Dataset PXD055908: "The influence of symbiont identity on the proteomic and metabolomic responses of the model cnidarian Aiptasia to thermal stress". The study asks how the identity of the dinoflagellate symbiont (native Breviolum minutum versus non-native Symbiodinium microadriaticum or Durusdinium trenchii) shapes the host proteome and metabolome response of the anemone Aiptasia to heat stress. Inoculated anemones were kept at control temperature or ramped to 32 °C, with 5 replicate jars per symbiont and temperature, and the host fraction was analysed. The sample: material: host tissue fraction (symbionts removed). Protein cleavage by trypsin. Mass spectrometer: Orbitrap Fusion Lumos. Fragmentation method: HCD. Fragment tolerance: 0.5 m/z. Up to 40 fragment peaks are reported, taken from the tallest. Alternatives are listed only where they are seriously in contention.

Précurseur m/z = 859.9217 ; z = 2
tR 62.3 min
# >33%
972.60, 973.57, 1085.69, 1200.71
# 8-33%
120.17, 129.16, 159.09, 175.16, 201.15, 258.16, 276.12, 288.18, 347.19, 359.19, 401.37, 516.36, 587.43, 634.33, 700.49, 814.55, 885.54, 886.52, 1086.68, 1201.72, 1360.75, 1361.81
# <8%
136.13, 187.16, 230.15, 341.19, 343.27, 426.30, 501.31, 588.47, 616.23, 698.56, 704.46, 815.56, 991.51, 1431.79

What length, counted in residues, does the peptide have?
The peptide has 16 residues.

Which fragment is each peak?
175.16	y1 +R
401.37	y3 +II
516.36	y4 +D
587.43	y5 +A
700.49	y6 +I
814.55	y7 +N
885.54	y8 +A
972.60	y9 +S
1085.69	y10 +I
1200.71	y11 +D
1360.75	y12 +C[Carbamidomethyl]
159.09	b2 +TG
359.19	b4 +EA
634.33	b6 +C[Carbamidomethyl]D
341.19	b4-H2O
501.31	b5-H2O
616.23	b6-H2O
991.51	a10
288.18	b3 or y2
588.47	y5 M+1
815.56	y7 M+1
886.52	y8 M+1
973.57	y9 M+1
1086.68	y10 M+1
1201.72	y11 M+1
1361.81	y12 M+1

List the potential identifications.
TGEAC[Carbamidomethyl]DISANIADIIR
Match probability: 99%
Alternative assignments: none

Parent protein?
Arsenite methyltransferase (A0A913X5N3), residues 311 to 326.

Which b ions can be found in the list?
b2, b4 and b6.